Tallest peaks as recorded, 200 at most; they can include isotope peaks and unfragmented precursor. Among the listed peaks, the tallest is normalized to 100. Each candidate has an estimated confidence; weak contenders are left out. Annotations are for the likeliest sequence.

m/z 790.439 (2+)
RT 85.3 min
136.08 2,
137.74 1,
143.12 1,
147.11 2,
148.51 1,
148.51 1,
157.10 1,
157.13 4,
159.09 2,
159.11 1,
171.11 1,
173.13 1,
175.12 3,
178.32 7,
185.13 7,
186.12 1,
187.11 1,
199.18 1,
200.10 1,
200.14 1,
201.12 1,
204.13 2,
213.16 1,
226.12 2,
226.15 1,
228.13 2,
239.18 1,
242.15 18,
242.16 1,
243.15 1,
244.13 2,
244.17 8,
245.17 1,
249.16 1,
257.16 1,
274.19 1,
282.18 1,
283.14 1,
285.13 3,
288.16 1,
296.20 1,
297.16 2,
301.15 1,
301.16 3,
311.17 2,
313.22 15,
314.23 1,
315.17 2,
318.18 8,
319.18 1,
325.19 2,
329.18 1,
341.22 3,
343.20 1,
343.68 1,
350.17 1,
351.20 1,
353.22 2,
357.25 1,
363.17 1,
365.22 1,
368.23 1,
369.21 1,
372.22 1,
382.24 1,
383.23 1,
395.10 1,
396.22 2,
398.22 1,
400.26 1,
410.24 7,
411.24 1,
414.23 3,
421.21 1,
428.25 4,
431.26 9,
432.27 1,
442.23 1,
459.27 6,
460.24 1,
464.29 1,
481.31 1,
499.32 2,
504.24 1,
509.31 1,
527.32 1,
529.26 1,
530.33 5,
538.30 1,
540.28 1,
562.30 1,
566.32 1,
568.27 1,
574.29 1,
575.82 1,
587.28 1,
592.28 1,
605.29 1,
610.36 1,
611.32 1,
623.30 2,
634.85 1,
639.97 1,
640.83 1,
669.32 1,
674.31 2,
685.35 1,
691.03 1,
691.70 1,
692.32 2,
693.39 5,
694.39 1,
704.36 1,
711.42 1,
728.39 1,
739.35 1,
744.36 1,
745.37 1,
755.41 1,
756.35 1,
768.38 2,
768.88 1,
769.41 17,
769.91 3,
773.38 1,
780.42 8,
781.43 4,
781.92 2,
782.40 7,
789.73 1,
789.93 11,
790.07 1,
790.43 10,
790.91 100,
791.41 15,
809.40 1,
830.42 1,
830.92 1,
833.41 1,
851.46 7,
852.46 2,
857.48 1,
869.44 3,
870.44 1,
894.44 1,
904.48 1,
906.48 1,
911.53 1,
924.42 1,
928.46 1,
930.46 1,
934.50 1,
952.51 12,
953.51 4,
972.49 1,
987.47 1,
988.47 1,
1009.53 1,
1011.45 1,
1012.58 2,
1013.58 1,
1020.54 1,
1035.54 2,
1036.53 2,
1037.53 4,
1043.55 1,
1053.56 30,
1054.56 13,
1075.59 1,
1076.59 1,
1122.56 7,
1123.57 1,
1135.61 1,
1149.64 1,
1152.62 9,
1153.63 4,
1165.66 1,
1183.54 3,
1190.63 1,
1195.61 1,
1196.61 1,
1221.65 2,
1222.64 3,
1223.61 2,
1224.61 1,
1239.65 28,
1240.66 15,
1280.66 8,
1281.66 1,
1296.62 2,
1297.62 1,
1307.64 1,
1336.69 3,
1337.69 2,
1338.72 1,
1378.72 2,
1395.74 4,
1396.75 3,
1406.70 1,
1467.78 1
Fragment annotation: y1 +K at 147.11, y2 +G at 204.13, y3 +N at 318.18, y4 +I at 431.26, y5 +V at 530.33, y6 +Y at 693.39, y7 +S at 780.42, y8 +A at 851.46, y9 +T at 952.51, y10 +T at 1053.56, y11 +V at 1152.62, y12 +S at 1239.65, y13 +V at 1338.72, y14 +G at 1395.74, b2 +LA at 185.13, b3 +G at 242.15, b4 +V at 341.22, b5 +S at 428.25, b6 +V at 527.32, y2-H2O at 186.12, y2-NH3 at 187.11, y3-NH3 at 301.15, y4-NH3 at 414.23, y9-H2O at 934.50, y10-H2O at 1035.54, y10-NH3 at 1036.53, y12-H2O at 1221.65, y12-NH3 at 1222.64, y12-H2O++ at 611.32, y14-NH3 at 1378.72, b5-H2O at 410.24, b6-H2O at 509.31, b7-H2O at 610.36, a2 at 157.13, a4 at 313.22, a5 at 400.26, a6 at 499.32, int GV at 157.10, int VT-CO at 173.13, int IN-CO at 200.14, int VT at 201.12, int VI at 213.16, int GVS-H2O at 226.12, int IN at 228.13, int GVS at 244.13, int SVT at 288.16, int AGVS at 315.17, int GVSV at 343.20, int SYV at 350.17, int ASYV at 421.21, Imm-Y at 136.08, b3 isotope at 243.15, a4 isotope at 314.23, y3 isotope at 319.18, b5-H2O isotope at 411.24, y4 isotope at 432.27, y6 isotope at 694.39, y7 isotope at 781.43, y8 isotope at 852.46, y9 isotope at 953.51, y10 isotope at 1054.56, y11 isotope at 1153.63, y12 isotope at 1240.66, y14 isotope at 1396.75
Proposed peptides:
1. LAGVSVTTASYVINGK, probability 50%
2. IAGVSVTTASYVINGK, probability 50%

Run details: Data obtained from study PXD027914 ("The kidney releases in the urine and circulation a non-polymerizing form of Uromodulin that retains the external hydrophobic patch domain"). Sample conditions: organism: Homo sapiens; method: Orbitrap Fusion Lumos, trypsin digest, EThcD. The proteins were cleaved with trypsin. Fragmented by HCD.